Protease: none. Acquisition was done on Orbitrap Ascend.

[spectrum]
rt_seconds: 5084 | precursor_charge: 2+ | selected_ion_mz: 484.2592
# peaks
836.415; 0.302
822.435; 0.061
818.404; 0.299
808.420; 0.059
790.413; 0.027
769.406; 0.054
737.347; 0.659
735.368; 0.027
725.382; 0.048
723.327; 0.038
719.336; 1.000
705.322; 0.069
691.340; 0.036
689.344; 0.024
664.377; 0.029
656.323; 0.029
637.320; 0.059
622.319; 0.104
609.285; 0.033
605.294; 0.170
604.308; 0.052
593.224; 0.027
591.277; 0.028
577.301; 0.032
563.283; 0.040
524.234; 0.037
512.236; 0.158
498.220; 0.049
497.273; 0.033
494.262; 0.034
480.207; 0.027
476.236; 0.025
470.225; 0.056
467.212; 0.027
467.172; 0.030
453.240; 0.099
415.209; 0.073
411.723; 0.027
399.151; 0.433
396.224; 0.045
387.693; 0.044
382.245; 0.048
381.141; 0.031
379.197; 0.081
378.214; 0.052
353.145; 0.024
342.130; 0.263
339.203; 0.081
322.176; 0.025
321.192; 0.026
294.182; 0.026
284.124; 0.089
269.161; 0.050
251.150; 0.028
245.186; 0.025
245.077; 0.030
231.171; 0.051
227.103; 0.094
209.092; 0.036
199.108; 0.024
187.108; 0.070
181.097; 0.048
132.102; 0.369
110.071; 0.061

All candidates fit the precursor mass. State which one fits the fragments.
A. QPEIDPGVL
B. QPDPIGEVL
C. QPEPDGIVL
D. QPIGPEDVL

Choose D, QPIGPEDVL.

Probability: 0.99
Peak assignments: 132.102 = y1+; 199.108 = internal-PE-CO; 209.092 = b2-NH3+; 227.103 = internal-PE; 231.171 = y2+; 245.077 = internal-ED; 284.124 = internal-GPE; 321.192 = b3-H2O+; 322.176 = b3-NH3+; 339.203 = b3+; 342.130 = internal-PED; 378.214 = b4-H2O+; 379.197 = b4-NH3+; 396.224 = b4+; 399.151 = internal-GPED; 494.262 = internal-PIGPE; 604.308 = b6-H2O+; 605.294 = b6-NH3+; 609.285 = internal-PIGPED; 622.319 = b6+; 719.336 = b7-H2O+; 737.347 = b7+; 808.420 = a8+; 818.404 = b8-H2O+; 836.415 = b8+